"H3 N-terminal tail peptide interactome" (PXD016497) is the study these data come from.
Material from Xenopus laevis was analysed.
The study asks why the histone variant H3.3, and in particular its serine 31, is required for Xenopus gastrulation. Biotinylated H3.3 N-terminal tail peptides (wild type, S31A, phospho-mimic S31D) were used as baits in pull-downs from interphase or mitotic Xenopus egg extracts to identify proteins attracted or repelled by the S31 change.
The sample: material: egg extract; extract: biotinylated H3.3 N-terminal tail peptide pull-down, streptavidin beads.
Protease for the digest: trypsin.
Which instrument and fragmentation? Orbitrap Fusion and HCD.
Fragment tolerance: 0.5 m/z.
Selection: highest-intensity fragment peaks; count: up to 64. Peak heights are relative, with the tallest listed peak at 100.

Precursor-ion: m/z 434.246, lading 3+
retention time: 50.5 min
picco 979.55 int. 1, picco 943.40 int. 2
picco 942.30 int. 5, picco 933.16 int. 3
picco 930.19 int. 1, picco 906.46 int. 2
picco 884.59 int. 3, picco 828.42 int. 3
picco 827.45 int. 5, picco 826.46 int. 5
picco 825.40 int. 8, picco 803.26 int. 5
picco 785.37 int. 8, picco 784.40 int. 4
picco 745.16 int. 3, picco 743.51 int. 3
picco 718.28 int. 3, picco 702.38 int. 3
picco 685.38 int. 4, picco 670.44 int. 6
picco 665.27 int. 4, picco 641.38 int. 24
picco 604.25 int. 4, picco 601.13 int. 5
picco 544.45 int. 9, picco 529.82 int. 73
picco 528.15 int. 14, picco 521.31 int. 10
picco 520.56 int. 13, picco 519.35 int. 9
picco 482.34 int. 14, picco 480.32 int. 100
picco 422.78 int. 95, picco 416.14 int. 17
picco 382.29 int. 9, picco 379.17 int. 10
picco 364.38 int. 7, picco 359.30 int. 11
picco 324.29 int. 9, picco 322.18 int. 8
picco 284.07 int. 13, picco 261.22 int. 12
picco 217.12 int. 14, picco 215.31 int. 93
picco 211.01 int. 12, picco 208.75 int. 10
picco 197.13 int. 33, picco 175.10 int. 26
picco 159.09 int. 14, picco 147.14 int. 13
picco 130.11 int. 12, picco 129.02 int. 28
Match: EIVDSVLDRVR, probability 0.99
PTMs: none; Formula: C55H97N17O19; Explained intensity: 57%; Backbone bonds with an ion: 6 of 10; Neutral mass: 1299.716 Da; Order taken from the database: E1-I2, L7-V10
Annotated peaks: 175.10 -> y1; 215.31 -> a2; 322.18 -> b6^2; 324.29 -> b3-H2O; 379.17 -> y6^2 or b7^2; 422.78 -> y7^2; 480.32 -> y8^2; 529.82 -> y9^2; 544.45 -> b5; 641.38 -> y5-NH3; 827.45 -> y7-NH3; 828.42 -> y7-NH3+i